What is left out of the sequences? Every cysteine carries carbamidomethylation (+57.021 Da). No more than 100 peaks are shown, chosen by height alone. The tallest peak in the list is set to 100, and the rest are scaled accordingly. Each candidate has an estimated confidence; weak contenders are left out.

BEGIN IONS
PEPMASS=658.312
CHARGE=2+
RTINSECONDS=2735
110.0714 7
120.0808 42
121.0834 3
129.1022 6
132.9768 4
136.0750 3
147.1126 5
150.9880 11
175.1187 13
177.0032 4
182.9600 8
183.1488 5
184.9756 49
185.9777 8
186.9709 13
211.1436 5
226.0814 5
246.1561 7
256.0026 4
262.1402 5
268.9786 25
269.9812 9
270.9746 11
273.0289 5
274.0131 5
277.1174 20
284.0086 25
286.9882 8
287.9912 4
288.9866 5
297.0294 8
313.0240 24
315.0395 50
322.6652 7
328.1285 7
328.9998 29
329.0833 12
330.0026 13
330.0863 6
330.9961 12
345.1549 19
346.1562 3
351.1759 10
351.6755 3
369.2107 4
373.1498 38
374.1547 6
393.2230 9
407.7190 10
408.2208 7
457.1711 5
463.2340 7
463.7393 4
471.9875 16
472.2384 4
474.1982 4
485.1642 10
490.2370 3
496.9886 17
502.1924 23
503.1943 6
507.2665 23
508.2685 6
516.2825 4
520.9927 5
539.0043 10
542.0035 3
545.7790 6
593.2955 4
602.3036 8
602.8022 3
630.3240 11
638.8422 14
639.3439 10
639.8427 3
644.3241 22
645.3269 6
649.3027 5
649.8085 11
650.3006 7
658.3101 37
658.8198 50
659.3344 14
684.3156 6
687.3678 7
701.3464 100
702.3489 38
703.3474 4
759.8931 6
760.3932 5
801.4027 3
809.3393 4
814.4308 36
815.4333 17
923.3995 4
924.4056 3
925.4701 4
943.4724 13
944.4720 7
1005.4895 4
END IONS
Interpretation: (pyro)-QNFEIGHNFAR
How sure: very strong
Modifications: cyclisation to pyroglutamate on the N-terminus
Molecular formula: C59H82N18O17
Bonds covered: 9 of 10
Source protein: Dedicator of cytokinesis protein 6 (DOCK6, Q96HP0)
Residues: 1491-1501
Matched peaks: 175.1187 (y1); 246.1561 (y2); 393.2230 (y3); 507.2665 (y4); 644.3241 (y5); 322.6652 (y5 2+); 701.3464 (y6); 351.1759 (y6 2+); 814.4308 (y7); 407.7190 (y7 2+); 943.4724 (y8); 472.2384 (y8 2+); 545.7790 (y9 2+); 226.0814 (b2); 373.1498 (b3); 502.1924 (b4); 923.3995 (b8); 490.2370 (y4-NH3); 684.3156 (y6-NH3); 925.4701 (y8-H2O); 463.2340 (y8-H2O 2+); 485.1642 (b4-NH3); 345.1549 (a3); 474.1982 (a4); 649.3027 (precursor-H2O 2+); 658.3101 (precursor 2+); 277.1174 (int. FE); 110.0714 (Imm-H); 120.0808 (Imm-F); 121.0834 (Imm-F M+1); 346.1562 (a3 M+1); 351.6755 (y6 2+ M+1); 374.1547 (b3 M+1); 408.2208 (y7 2+ M+1); 463.7393 (y8-H2O 2+ M+1); 503.1943 (b4 M+1); 508.2685 (y4 M+1); 645.3269 (y5 M+1); 702.3489 (y6 M+1); 703.3474 (y6 M+2); 815.4333 (y7 M+1); 924.4056 (b8 M+1); 944.4720 (y8 M+1)

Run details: The analysed material came from Homo sapiens. Proteins were proteolysed with trypsin. The spectra were recorded with HCD fragmentation.